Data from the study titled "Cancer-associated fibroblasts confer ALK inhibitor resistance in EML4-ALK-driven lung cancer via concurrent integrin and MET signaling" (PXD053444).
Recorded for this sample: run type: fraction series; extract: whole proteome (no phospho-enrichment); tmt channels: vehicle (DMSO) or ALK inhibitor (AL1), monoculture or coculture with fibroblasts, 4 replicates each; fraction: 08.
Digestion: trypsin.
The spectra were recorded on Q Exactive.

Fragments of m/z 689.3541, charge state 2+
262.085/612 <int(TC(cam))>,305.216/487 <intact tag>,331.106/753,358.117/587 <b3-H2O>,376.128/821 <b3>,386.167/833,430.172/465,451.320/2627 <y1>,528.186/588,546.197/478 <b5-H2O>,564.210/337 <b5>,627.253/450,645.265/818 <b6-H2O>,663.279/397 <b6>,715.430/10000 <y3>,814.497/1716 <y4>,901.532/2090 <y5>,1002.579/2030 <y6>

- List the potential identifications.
  NTC(cam)TSVYTK(tmtpro), almost certain, 99%

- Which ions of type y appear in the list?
  y1, y3, y4, y5 and y6.

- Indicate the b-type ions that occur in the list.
  b3, b5 and b6.

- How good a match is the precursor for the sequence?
  That is an error of +0.4 ppm, since the calculated m/z is 689.3538.